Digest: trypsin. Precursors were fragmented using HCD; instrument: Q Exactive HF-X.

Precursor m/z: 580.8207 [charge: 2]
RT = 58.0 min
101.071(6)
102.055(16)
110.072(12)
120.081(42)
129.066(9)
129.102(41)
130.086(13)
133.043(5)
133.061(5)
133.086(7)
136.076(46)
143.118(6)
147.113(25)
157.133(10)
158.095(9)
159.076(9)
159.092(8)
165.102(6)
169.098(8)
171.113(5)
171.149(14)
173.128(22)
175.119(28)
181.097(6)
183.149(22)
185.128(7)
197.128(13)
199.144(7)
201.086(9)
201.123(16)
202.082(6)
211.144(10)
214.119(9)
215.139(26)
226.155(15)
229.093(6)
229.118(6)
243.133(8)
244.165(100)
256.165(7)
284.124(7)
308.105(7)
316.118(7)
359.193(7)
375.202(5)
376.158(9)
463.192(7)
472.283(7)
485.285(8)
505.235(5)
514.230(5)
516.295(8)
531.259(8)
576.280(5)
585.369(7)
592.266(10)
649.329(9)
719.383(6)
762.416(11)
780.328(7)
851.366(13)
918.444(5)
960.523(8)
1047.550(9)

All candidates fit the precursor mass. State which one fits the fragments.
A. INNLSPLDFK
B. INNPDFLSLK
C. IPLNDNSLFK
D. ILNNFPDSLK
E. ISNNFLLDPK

ISNNFLLDPK, labeled E. The matched b and y ions number 2 for A, 2 for B, 3 for C, 2 for D and 9 for E.

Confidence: very high, 99%
Fragment matches: y1 147.113, y2 244.165, y3 359.193, y4 472.283, y5 585.369, y8 960.523, y9 1047.550, b2 201.123, b5 576.280, y1-H2O 129.102, y1-NH3 130.086, y2-H2O 226.155, a2 173.128, internal-NFL 375.202, internal-SNNF 463.192, immonium F 120.081